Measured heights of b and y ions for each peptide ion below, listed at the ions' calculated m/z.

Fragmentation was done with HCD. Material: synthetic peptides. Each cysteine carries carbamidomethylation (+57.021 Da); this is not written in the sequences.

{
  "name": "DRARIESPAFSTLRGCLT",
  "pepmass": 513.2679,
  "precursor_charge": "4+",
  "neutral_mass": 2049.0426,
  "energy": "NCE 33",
  "productMz": [606.641, 498.765, 120.066, 572.299, 644.335, 499.274, 414.720, 534.290, 371.204, 606.303, 553.297, 719.387, 615.815, 907.467, 820.435, 233.150, 741.400, 909.457, 410.721, 250.140, 272.135],
  "relInt": [100, 58, 43, 26, 26, 24, 15, 11, 7, 7, 7, 7, 6, 6, 5, 3, 3, 2, 1, 1, 1],
  "ann": ["b16+++", "b9++", "y1", "b10++", "b17+++", "b4", "b7++", "b14+++", "b6++", "y5", "b15+++", "y6", "b11++", "y8", "y7", "y2", "b6", "b16++", "y7++", "b4++", "b2"]
}

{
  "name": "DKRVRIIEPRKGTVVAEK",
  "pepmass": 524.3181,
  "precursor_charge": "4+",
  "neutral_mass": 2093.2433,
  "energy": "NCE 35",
  "productMz": [147.113, 650.053, 505.809, 542.827, 607.039, 583.360, 550.337, 276.155, 617.714, 347.193, 244.129, 328.204, 421.926, 517.314, 464.625, 441.288, 565.681],
  "relInt": [100, 57, 50, 50, 44, 26, 14, 12, 9, 8, 7, 5, 4, 3, 3, 2, 2],
  "ann": ["y1", "b17+++", "b8++", "y10++", "b16+++", "b15+++", "b14+++", "y2", "y16+++", "y3", "b2", "b5++", "b10+++", "b13+++", "b11+++", "b7++", "y15+++"]
}

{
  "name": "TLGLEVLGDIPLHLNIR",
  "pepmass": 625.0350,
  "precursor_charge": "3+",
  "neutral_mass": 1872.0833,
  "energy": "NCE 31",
  "productMz": [862.526, 215.139, 829.983, 272.160, 431.767, 574.333, 630.875, 1147.658, 744.930, 488.309, 175.119],
  "relInt": [100, 54, 50, 43, 34, 32, 32, 30, 30, 22, 18],
  "ann": ["y7", "b2", "y15++", "b3", "y7++", "y10++", "y11++", "y10", "y13++", "y8++", "y1"]
}

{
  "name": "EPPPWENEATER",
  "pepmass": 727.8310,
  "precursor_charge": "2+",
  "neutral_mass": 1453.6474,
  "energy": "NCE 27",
  "productMz": [614.783, 1228.559, 1131.506, 719.332, 663.310, 848.374, 566.257, 1034.454, 476.246, 227.103, 405.209, 605.289, 175.119, 324.155, 304.162, 517.731],
  "relInt": [100, 16, 14, 11, 8, 8, 6, 4, 3, 3, 3, 3, 2, 1, 1, 1],
  "ann": ["y10++", "y10", "y9", "y6", "y11++", "y7", "y9++", "y8", "y4", "b2", "y3", "y5", "y1", "b3", "y2", "y8++"]
}

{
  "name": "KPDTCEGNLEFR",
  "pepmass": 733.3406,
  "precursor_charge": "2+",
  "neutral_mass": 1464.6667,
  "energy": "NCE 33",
  "productMz": [1337.579, 1125.499, 669.293, 1240.526, 322.187, 735.378, 1024.452, 226.155, 864.421, 175.119, 341.182, 1144.494, 451.230, 564.314, 731.303, 1015.451, 442.230, 678.357, 902.367, 1291.562, 602.260, 512.729, 563.253],
  "relInt": [100, 72, 67, 63, 51, 44, 35, 29, 23, 19, 17, 13, 11, 7, 7, 6, 4, 3, 3, 3, 3, 2, 1],
  "ann": ["y11", "y9", "y11++", "y10", "y2", "y6", "y8", "b2", "y7", "y1", "b3", "b10", "y3", "y4", "b6", "b9", "b4", "y5", "b8", "b11", "b5", "y8++", "y9++"]
}

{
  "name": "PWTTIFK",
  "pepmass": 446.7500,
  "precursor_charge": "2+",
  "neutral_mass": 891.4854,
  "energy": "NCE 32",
  "productMz": [795.440, 609.361, 294.181, 147.113, 284.139, 407.265, 486.235, 385.187, 508.313, 599.319],
  "relInt": [100, 92, 70, 65, 51, 23, 23, 19, 16, 7],
  "ann": ["y6", "y5", "y2", "y1", "b2", "y3", "b4", "b3", "y4", "b5"]
}